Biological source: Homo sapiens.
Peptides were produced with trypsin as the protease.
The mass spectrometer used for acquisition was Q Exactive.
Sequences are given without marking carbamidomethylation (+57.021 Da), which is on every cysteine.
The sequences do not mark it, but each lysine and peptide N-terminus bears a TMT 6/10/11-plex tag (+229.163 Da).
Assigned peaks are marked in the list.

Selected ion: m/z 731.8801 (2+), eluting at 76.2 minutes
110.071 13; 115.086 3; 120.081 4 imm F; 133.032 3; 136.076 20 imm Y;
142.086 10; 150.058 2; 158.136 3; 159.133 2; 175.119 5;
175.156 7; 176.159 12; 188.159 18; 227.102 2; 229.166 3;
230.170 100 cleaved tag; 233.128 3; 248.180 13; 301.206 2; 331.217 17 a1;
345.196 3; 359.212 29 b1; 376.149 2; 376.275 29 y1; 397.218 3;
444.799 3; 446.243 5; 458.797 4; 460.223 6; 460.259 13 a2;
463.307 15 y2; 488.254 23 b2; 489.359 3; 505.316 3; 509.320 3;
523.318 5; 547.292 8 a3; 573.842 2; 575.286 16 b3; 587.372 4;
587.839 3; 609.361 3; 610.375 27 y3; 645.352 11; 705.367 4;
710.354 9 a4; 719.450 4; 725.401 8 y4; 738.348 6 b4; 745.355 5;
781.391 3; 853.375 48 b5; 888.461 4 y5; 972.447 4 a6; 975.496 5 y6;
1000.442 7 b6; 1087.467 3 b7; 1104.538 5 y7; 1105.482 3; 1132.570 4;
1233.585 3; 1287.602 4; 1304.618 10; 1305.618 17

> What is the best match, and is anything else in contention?
  EESYDFSK: 99%

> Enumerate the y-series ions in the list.
y1, y2, y3, y4, y5, y6 and y7.

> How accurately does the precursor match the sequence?
The theoretical m/z is 731.8769, which gives an error of +4.3 ppm.

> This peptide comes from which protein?
Tight junction protein 2 (TJP2, Q9UDY2), residues 1004 to 1011.

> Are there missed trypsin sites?
Zero missed sites.